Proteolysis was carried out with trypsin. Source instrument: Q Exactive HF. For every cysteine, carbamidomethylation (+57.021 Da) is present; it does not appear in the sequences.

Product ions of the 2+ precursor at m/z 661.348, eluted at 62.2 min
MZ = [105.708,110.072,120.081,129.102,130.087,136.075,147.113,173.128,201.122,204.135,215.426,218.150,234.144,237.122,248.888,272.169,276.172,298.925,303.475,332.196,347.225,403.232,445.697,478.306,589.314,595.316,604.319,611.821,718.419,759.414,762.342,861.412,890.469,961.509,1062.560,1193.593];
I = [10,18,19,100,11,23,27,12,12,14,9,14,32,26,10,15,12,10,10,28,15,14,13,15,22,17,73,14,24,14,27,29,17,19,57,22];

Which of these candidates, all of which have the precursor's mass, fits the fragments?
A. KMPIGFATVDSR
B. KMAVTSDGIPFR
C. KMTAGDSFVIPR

Result: C, KMTAGDSFVIPR. Counting the matched b and y ions gives 2 for A, 2 for B and 6 for C.

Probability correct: 0.99
Ion assignments: y10+ = 1062.560, y6+ = 718.419, y11+ = 1193.593, y9+ = 961.509, imm F = 120.081, y8+ = 890.469, y2+ = 272.169